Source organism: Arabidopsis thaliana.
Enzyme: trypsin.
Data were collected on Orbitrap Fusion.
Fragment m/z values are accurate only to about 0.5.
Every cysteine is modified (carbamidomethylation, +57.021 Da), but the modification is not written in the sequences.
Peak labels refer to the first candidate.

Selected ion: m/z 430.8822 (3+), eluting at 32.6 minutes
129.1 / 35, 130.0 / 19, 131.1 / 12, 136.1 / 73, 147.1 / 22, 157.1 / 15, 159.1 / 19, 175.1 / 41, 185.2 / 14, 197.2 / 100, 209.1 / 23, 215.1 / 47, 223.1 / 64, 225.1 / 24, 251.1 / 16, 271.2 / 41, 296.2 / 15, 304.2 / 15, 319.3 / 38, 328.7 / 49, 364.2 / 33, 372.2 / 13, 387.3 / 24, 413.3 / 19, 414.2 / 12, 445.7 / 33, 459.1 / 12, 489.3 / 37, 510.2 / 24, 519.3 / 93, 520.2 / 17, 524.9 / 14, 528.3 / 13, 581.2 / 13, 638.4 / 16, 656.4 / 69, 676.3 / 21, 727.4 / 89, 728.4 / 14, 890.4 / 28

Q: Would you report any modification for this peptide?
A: No, there is none to report.

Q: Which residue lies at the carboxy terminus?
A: Lysine (K)

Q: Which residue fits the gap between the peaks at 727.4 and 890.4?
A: The gap amounts to 163.0; the matching residue is tyrosine (Y) at residue mass 163.1.

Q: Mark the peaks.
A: 147.1: y1 +K | 319.3: y3 +GD | 519.3: y5 +SL | 656.4: y6 +H | 328.7: y6++ | 727.4: y7 +A | 364.2: y7++ | 890.4: y8 +Y | 445.7: y8++ | 489.3: y9++ +S | 524.9: y10++ +A | 581.2: y11++ +L | 129.1: y1-H2O | 638.4: y6-H2O | 225.1: b2-H2O | 296.2: b3-H2O | 215.1: a2 | 136.1: immonium Y | 520.2: y5 iso1 | 728.4: y7 iso1

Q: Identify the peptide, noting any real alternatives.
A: ELASYAHSLGDK [high]